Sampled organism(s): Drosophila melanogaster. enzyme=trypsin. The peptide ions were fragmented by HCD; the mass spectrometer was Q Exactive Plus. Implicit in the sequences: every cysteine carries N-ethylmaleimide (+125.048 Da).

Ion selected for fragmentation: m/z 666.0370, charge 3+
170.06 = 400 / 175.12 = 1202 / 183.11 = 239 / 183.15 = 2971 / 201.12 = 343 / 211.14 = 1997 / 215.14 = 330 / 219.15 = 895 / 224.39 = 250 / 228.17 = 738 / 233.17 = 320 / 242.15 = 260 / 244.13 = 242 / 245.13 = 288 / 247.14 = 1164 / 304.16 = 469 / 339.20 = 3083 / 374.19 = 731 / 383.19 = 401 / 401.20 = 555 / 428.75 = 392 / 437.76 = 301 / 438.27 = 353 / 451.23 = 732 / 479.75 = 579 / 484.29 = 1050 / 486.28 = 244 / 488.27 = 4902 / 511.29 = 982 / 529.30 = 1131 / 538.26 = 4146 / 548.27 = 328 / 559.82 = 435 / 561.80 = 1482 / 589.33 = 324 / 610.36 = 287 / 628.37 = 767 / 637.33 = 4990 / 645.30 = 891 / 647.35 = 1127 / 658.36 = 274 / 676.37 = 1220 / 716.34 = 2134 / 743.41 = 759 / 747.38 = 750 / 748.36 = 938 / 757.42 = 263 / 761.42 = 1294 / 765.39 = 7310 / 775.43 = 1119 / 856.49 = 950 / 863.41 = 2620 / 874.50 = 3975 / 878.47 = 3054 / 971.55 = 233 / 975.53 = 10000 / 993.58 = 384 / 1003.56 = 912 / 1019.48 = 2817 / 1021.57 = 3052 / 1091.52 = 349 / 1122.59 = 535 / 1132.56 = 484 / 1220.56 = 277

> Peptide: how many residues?
It contains 17 residues.

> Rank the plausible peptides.
FVVKDATLFPLQVSFER [99%]

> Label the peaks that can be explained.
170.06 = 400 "unassigned" / 175.12 = 1202 "y1" / 183.11 = 239 "unassigned" / 183.15 = 2971 "internal PL-CO" / 201.12 = 343 "unassigned" / 211.14 = 1997 "internal PL" / 215.14 = 330 "internal TL" / 219.15 = 895 "a2" / 224.39 = 250 "unassigned" / 228.17 = 738 "internal VK" / 233.17 = 320 "unassigned" / 242.15 = 260 "internal LQ" / 244.13 = 242 "internal KD" / 245.13 = 288 "internal FP" / 247.14 = 1164 "b2" / 304.16 = 469 "y2" / 339.20 = 3083 "internal PLQ" / 374.19 = 731 "y6-H2O^2+" / 383.19 = 401 "unassigned" / 401.20 = 555 "internal DATL" / 428.75 = 392 "b8-H2O^2+" / 437.76 = 301 "b8^2+" / 438.27 = 353 "internal PLQV" / 451.23 = 732 "y3" / 479.75 = 579 "y8-NH3^2+" / 484.29 = 1050 "unassigned" / 486.28 = 244 "unassigned" / 488.27 = 4902 "y8^2+" / 511.29 = 982 "b9^2+" / 529.30 = 1131 "unassigned" / 538.26 = 4146 "y4" / 548.27 = 328 "unassigned" / 559.82 = 435 "b10^2+" / 561.80 = 1482 "y9^2+" / 589.33 = 324 "b5" / 610.36 = 287 "unassigned" / 628.37 = 767 "unassigned" / 637.33 = 4990 "y5" / 645.30 = 891 "unassigned" / 647.35 = 1127 "unassigned" / 658.36 = 274 "unassigned" / 676.37 = 1220 "unassigned" / 716.34 = 2134 "unassigned" / 743.41 = 759 "b7-H2O" / 747.38 = 750 "y6-H2O" / 748.36 = 938 "y6-NH3" / 757.42 = 263 "unassigned" / 761.42 = 1294 "b7" / 765.39 = 7310 "y6" / 775.43 = 1119 "unassigned" / 856.49 = 950 "b8-H2O" / 863.41 = 2620 "unassigned" / 874.50 = 3975 "b8" / 878.47 = 3054 "y7" / 971.55 = 233 "unassigned" / 975.53 = 10000 "y8" / 993.58 = 384 "a9" / 1003.56 = 912 "b9-H2O" / 1019.48 = 2817 "unassigned" / 1021.57 = 3052 "b9" / 1091.52 = 349 "unassigned" / 1122.59 = 535 "y9" / 1132.56 = 484 "unassigned" / 1220.56 = 277 "unassigned"